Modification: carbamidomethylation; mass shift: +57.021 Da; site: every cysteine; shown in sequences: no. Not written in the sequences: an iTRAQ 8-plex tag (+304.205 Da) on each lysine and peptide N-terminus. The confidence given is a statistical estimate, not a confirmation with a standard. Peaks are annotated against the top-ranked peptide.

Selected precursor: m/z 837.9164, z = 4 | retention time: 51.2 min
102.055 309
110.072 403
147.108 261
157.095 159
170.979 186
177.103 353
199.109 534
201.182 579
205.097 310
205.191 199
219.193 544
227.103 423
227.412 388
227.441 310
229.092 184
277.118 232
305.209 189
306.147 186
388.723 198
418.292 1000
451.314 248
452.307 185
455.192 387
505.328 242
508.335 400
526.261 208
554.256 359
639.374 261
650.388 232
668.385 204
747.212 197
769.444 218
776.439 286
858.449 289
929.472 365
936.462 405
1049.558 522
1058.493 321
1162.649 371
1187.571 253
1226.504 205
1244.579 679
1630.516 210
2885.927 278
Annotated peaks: Imm-E = 102.055; Imm-H = 110.072; int. GF-CO = 177.103; int. PE-CO = 199.109; int. GF = 205.097; int. PE = 227.103; int. NN = 229.092; int. FE = 277.118; y4^2+ = 388.723; b1 = 418.292; y1 = 451.314; int. PENN = 455.192; b2 = 505.328; y2 = 508.335; int. PENNV = 554.256; y3 = 639.374; b3-H2O = 650.388; b3 = 668.385; b4 = 769.444; y4 = 776.439; y12^2+ = 858.449; b5 = 929.472; y5 = 936.462; y6 = 1049.558; b6 = 1058.493; y7 = 1162.649; b7 = 1187.571; b8 = 1244.579
Peptide candidates:
1. LSYTCEEGFEIPENNVIICHMGK 0.99
Modified residues: only the fixed ones; Elemental formula: C132[13C]14H230N36[15N]2O45S3; Precursor error: -2.5 ppm; Matched intensity: 70%; Backbone bonds with an ion: 16 of 22; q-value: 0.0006; Taxon: Capra hircus; Observed mass: 3347.636 Da; Residues the ladder does not order: F9-I11, P12-V16

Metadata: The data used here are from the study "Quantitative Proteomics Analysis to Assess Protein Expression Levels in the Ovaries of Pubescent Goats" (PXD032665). The sample was sourced from Capra hircus. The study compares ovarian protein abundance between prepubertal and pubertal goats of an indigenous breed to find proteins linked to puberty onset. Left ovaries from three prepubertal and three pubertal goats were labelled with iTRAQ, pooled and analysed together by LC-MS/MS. The sample: strain: Anhui white goat; material: ovary; itraq mix: prepubertal and pubertal ovaries. Digestion: trypsin. Source instrument: Q Exactive HF.